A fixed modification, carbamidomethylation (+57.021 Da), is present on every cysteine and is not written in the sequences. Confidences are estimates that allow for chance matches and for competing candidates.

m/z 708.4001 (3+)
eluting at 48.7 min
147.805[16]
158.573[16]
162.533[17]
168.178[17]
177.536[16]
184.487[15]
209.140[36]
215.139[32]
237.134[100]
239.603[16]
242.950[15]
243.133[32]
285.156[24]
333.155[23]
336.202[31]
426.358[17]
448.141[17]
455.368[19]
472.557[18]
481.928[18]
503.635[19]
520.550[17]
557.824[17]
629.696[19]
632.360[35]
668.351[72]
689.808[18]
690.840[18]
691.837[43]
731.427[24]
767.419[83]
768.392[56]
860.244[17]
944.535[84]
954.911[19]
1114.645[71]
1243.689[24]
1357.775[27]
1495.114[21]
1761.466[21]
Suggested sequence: HVVFGQVIEGLNVVKDIEK
Match probability: 99%
Formula: C97H159N25O28
Calculated monoisotopic mass: 2122.1786 Da
Precursor mass error: -0.1 ppm
Bond coverage: 9 of 18
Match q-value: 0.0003
Protein match: Peptidyl-prolyl cis-trans isomerase 1 (Cyp1, Q8W171)
Position in protein: 133-151
Protein's organism: Glycine max
Precursor neutral mass: 2122.178 Da
Peak assignments:
632.360: y5
731.427: y6
944.535: y8
1114.645: y10
557.824: y10++
1243.689: y11
237.134: b2
336.202: b3
668.351: b6
767.419: b7
209.140: a2
215.139: IE-CO internal
243.133: IE internal
285.156: GQV internal
333.155: FGQ internal

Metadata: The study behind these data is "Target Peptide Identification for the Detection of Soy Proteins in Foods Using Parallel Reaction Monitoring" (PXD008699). organism=Glycine max. Conditions of this sample: material: seed (soy ingredient); extract: Tris-HCl urea DTT PVPP buffer, tryptic digest. Proteins were subjected to digestion with trypsin. Recorded with HCD fragmentation (instrument: Q Exactive).